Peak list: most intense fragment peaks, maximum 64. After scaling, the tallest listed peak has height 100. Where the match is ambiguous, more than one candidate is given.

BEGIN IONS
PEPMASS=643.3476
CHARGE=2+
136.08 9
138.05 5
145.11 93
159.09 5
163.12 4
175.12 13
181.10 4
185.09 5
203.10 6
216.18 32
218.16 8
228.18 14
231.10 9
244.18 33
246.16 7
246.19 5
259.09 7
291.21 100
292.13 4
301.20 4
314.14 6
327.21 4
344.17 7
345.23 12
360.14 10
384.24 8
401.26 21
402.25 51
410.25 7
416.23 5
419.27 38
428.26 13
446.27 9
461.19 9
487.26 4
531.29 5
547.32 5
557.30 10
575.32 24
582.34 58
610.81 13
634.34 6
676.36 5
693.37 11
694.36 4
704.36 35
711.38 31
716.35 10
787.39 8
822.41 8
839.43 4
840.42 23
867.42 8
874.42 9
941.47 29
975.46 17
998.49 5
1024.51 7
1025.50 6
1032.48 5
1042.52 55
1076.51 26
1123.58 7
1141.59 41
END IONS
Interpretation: (itraq4)-VTTEEYQK(itraq4)
Confidence: almost certain, 99%
Calculated monoisotopic mass: 1284.6805 Da
Precursor mass error: +0.1 ppm
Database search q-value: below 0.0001
Taxon: Mus musculus
Neutral mass: 1284.681 Da
Fragment annotation:
* 136.08 = imm(Y)
* 145.11 = cleaved tag
* 185.09 = int(TT-H2O)
* 203.10 = int(TT)
* 216.18 = a1
* 231.10 = int(TE)
* 244.18 = b1
* 259.09 = int(EE)
* 291.21 = y1
* 292.13 = int(YQ)
* 327.21 = b2-H2O
* 345.23 = b2
* 360.14 = int(TEE)
* 401.26 = y2-H2O
* 402.25 = y2-NH3
* 419.27 = y2
* 428.26 = b3-H2O
* 446.27 = b3
* 461.19 = int(TTEE)
* 557.30 = b4-H2O
* 575.32 = b4
* 582.34 = y3
* 634.34 = precursor-H2O^2
* 676.36 = a5
* 693.37 = y4-H2O
* 704.36 = b5
* 711.38 = y4
* 822.41 = y5-H2O
* 839.43 = a6
* 840.42 = y5
* 867.42 = b6
* 941.47 = y6
* 1024.51 = y7-H2O
* 1042.52 = y7

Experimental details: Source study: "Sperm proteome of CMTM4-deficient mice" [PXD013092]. The sample analysed here came from Mus musculus. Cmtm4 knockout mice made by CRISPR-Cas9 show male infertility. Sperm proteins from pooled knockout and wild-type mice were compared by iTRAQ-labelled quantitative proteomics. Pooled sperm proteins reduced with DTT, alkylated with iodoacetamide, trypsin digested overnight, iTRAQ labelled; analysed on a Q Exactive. Recorded for this sample: material: sperm; itraq mix: Cmtm4 knockout and wild type. Proteins were subjected to digestion with trypsin. Acquisition instrument: Q Exactive.